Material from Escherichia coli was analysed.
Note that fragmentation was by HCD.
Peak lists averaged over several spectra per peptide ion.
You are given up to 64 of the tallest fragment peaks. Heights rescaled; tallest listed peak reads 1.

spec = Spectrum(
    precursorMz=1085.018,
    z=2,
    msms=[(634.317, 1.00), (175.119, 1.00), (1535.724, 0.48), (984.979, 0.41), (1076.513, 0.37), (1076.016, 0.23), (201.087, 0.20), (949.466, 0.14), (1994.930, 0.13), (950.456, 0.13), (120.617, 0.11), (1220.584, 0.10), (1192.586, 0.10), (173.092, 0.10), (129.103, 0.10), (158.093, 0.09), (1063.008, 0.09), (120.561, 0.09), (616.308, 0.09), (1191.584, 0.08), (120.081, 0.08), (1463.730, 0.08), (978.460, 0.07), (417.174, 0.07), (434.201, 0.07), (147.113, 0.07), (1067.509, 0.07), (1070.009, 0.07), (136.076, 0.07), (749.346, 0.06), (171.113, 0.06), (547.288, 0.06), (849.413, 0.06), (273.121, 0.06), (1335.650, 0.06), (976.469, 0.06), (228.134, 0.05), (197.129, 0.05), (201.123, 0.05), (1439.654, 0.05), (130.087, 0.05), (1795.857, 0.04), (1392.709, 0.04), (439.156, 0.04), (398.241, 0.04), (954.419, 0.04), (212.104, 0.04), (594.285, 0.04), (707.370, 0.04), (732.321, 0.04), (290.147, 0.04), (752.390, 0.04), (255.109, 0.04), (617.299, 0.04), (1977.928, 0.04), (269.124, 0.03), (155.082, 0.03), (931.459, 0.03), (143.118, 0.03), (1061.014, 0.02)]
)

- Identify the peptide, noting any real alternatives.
  AELGTQLNELESLDSLGSDR + a sodium ion in place of a proton (+21.982 Da) (site open) (high)

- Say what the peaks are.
  143.118 internal LG-CO
158.093 y1-NH3
171.113 internal LG
173.092 a2
175.119 y1
201.087 b2
201.123 internal SL
228.134 internal LN
273.121 y2-NH3
290.147 y2
417.174 y4-NH3
434.201 y4
547.288 y5
616.308 y6-H2O
617.299 y6-NH3
634.317 y6
732.321 y7-NH3
749.346 y7
849.413 y15^2
931.459 y9-H2O
949.466 y9
950.456 a9
976.469 y18-NH3^2
978.460 b9
984.979 y18^2
1076.016 precursor-H2O^2
1076.513 precursor-NH3^2
1191.584 y11
1192.586 a11
1220.584 b11
1439.654 y13-NH3
1535.724 b14
1977.928 b19-NH3
1994.930 b19

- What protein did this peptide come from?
  Flagellar hook-associated protein 3 (flgL, P29744), residues 248 to 267.